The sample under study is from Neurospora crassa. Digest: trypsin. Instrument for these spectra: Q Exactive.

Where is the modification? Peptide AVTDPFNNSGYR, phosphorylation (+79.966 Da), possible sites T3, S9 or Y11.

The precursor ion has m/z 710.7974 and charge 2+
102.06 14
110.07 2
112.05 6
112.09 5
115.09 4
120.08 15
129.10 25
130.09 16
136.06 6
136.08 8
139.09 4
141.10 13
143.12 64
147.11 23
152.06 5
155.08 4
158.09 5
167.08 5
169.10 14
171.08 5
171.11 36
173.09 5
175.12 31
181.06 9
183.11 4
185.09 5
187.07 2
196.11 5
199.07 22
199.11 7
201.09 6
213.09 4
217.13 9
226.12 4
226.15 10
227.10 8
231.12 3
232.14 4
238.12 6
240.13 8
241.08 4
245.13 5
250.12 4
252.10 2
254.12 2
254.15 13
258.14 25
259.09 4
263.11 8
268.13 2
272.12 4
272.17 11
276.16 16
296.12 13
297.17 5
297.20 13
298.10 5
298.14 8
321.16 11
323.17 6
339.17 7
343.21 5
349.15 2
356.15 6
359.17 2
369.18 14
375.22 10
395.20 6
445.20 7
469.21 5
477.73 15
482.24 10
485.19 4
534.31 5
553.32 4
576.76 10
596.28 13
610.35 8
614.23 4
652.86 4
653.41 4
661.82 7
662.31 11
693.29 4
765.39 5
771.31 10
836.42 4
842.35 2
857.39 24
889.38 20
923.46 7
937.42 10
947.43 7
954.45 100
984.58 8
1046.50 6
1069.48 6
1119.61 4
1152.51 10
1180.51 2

Site = T3; peptide = AVT(+79.97)DPFNNSGYR. When tested against y8^2 at 477.73, y7 at 857.39 and y8 at 954.45, the placement at T3 holds and the placement at S9 does not. Judged by y8^2 at 477.73, y7 at 857.39 and y8 at 954.45, the fit is to T3 and not to Y11.

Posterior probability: 0.99
What each peak is: imm(R-NH3) (112.09) | imm(F) (120.08) | imm(Y) (136.08) | a2 (143.12) | y1-NH3 (158.09) | b2 (171.11) | y1 (175.12) | int. DP-CO (185.09) | int. DP (213.09) | int. PF-CO (217.13) | int. PF (245.13) | b3-H3PO4 (254.15) | y2-NH3 (321.16) | int. PFN (359.17) | b4-H3PO4 (369.18) | y3 (395.20) | y8-NH3^2 (469.21) | y8^2 (477.73) | y4 (482.24) | y10-H3PO4^2 (576.76) | y5 (596.28) | p-H3PO4^2 (661.82) | y6-NH3 (693.29) | y7 (857.39) | y8-NH3 (937.42) | y8 (954.45) | y9 (1069.48) | y10-H3PO4 (1152.51)